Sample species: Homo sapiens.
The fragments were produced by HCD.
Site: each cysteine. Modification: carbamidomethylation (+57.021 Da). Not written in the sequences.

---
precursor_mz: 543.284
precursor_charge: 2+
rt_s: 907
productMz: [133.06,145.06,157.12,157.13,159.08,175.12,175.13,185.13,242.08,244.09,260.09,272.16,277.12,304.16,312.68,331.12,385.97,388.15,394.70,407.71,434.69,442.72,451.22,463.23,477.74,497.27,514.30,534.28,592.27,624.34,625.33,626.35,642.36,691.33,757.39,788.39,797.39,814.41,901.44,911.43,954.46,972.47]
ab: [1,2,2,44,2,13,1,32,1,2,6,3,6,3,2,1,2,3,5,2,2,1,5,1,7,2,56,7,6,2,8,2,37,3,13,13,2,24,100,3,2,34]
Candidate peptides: {"LASGDQPLER": 0.99}
Modifications: none; Formula: C45H76N14O17; Bonds covered: 8 of 9; Observed mass: 1084.553 Da; Stretches of unproven order: P7-L8
Identified fragments:
ion	m/z
int. SG	145.06
a2	157.13
int. AS	159.08
y1	175.12
b2	185.13
int. SGD-H2O	242.08
int. DQ	244.09
int. SGD	260.09
b3	272.16
y2	304.16
y5-H2O 2+	312.68
int. ASGD	331.12
int. SGDQ	388.15
y7 2+	407.71
y8 2+	451.22
y9-H2O 2+	477.74
y4-NH3	497.27
y4	514.30
p-H2O 2+	534.28
y5-H2O	624.34
y5-NH3	625.33
y5	642.36
y6	757.39
y7	814.41
y8	901.44
y9-H2O	954.46
y9	972.47